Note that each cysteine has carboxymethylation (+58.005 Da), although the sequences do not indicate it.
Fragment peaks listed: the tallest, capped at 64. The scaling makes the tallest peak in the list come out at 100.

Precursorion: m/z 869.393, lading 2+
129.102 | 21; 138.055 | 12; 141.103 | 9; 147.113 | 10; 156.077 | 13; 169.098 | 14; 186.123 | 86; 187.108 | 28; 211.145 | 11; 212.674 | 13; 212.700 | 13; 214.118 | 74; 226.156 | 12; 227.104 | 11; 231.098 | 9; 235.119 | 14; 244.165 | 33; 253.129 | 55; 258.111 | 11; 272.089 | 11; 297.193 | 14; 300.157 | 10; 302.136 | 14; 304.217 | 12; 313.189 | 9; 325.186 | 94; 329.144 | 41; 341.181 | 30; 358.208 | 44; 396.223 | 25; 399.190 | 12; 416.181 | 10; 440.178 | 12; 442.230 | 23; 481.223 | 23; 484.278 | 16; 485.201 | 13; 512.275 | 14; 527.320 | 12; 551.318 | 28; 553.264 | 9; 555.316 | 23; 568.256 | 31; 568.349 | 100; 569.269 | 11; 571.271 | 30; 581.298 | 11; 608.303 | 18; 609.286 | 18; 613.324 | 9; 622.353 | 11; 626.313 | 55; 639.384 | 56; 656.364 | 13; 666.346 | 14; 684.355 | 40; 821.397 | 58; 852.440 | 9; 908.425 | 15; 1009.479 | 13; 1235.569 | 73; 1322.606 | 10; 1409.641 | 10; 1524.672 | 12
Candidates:
1) NVDSSPETSPGVSPMPH | 99%
Elemental formula: C72H112N20O28S
Calculated mass: 1736.7676 Da
Explained intensity: 39%
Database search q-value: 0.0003
From protein: Dmx like 2 (DMXL2, A0A8I3W6V3)
Protein positions: 941-957
Taxon: Callithrix jacchus
Observed mass: 1736.771 Da
Fragment annotation: 156.077 -> y1 | 253.129 -> y2 | 481.223 -> y4 | 568.256 -> y5 | 821.397 -> y8 | 908.425 -> y9 | 1009.479 -> y10 | 1235.569 -> y12 | 1322.606 -> y13 | 1409.641 -> y14 | 1524.672 -> y15 | 214.118 -> b2 | 329.144 -> b3 | 416.181 -> b4 | 235.119 -> y2-H2O | 609.286 -> y12-H2O++ | 485.201 -> b5-H2O | 186.123 -> a2 | 302.136 -> internal-VDS | 341.181 -> internal-SPGV

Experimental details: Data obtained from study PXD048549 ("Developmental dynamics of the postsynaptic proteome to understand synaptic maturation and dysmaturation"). Species listed for the study: Callithrix jacchus and Mus musculus. Proteins were digested with trypsin. Instrument: Q Exactive HF-X, HCD.